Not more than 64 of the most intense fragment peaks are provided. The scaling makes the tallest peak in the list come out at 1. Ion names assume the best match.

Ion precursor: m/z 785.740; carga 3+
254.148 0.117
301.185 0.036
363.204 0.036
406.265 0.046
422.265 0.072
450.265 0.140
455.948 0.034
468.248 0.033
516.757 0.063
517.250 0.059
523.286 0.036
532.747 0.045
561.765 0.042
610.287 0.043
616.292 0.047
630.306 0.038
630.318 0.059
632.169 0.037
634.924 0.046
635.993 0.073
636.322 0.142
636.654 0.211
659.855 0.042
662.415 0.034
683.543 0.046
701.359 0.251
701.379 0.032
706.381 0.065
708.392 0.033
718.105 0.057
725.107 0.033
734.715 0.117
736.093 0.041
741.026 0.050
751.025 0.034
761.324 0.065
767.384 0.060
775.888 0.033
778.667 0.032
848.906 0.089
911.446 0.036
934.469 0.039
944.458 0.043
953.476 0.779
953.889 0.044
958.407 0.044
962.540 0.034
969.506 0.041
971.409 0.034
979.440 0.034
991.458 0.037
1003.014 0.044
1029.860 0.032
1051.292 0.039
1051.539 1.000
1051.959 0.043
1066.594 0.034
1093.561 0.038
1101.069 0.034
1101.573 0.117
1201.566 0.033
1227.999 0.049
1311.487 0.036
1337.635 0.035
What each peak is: b3 = 254.148 | b5 = 450.265 | b13^2 = 659.855 | y18^3 = 701.359 | y16^2 = 953.476 | y17^2 = 1003.014 | y18^2 = 1051.539 | y19^2 = 1101.069 | y10 = 1337.635
ID: GPVPVPLTSGLHYYTNLEELR, 90%
Mods: none
Chemical formula: C108H167N27O32
Explained intensity: 46%
Backbone bonds with an ion: 6 of 20
Precursor neutral mass: 2354.198 Da

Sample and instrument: The sample: organism: Macaca fascicularis; material: sperm. Digested with trypsin. The measurements were made on timsTOF Pro.